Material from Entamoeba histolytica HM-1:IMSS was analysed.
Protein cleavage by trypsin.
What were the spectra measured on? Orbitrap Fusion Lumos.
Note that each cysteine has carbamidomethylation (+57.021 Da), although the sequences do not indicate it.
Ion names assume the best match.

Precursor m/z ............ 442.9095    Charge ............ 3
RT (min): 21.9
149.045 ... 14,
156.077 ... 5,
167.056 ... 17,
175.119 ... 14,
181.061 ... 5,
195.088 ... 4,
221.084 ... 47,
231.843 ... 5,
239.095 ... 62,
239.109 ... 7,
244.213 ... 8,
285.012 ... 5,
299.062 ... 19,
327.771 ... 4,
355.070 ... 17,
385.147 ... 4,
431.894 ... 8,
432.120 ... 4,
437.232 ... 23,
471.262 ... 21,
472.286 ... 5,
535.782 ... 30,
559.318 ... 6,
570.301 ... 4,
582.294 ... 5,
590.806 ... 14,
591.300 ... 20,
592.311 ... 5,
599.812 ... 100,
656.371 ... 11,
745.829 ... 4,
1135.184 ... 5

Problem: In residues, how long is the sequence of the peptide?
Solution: 11 residues in total.

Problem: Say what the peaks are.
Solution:
175.12	y1
472.29	y4
559.32	y5
656.37	y6
471.26	y8^2
535.78	y9^2
599.81	y10^2
590.81	y10-H2O^2
591.30	y10-NH3^2
437.23	parent-NH3^3

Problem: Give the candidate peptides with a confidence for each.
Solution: KQEERPSPLSR [99%]

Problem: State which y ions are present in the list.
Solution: y1, y4, y5, y6, y8, y9 and y10.

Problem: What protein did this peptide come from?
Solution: 4-alpha-glucanotransferase (EHI_084680, C4M1J9), residues 103 to 113.